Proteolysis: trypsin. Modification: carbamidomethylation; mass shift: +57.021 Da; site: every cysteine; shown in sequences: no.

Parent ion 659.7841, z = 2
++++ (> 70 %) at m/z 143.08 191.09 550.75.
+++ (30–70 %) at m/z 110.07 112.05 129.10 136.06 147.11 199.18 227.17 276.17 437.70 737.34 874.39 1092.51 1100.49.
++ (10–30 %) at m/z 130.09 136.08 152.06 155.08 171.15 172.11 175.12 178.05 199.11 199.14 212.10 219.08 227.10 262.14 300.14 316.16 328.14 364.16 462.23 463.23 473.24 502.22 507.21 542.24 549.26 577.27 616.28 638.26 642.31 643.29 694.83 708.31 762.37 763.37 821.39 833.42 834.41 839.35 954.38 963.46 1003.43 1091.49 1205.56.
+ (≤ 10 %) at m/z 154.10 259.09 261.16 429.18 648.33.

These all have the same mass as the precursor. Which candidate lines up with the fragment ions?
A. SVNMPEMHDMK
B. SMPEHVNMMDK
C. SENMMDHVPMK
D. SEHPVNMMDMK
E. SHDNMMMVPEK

Choice B (SMPEHVNMMDK).

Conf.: confident, 99%
Peak identities:
| m/z | ion |
|---|---|
| 147.11 | y1 |
| 262.14 | y2 |
| 638.26 | y5 |
| 737.34 | y6 |
| 874.39 | y7 |
| 437.70 | y7++ |
| 1003.43 | y8 |
| 502.22 | y8++ |
| 1100.49 | y9 |
| 550.75 | y9++ |
| 219.08 | b2 |
| 129.10 | y1-H2O |
| 130.09 | y1-NH3 |
| 429.18 | y7-NH3++ |
| 191.09 | a2 |
| 364.16 | internal-PEH |
| 463.23 | internal-PEHV |
| 577.27 | internal-PEHVN |
| 708.31 | internal-PEHVNM |
| 110.07 | immonium H |